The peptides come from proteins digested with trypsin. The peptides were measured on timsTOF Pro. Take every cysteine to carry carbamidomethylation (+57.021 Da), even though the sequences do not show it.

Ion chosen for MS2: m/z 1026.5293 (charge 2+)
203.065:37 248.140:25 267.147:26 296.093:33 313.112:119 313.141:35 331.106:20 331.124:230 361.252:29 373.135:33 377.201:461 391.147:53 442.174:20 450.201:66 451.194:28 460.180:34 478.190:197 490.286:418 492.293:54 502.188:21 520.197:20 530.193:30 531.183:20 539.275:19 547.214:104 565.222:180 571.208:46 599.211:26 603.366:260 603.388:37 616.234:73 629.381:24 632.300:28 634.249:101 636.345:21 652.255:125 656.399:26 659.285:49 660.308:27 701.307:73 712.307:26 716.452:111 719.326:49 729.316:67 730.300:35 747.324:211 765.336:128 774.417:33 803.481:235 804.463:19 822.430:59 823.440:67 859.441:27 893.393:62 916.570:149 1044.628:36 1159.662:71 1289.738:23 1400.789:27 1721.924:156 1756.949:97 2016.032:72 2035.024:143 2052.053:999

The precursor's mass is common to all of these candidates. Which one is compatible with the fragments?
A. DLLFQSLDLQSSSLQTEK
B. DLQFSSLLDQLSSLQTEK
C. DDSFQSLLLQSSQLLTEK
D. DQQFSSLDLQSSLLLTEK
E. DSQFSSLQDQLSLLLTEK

Choice E, DSQFSSLQDQLSLLLTEK.

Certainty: near certain, 99%
Annotation: 377.201 [y3], 490.286 [y4], 603.366 [y5], 716.452 [y6], 803.481 [y7], 916.570 [y8], 1044.628 [y9], 1159.662 [y10], 1400.789 [y12], 1721.924 [y15], 203.065 [b2], 331.124 [b3], 478.190 [b4], 565.222 [b5], 652.255 [b6], 765.336 [b7], 893.393 [b8], 313.112 [b3-H2O], 460.180 [b4-H2O], 547.214 [b5-H2O], 634.249 [b6-H2O], 747.324 [b7-H2O]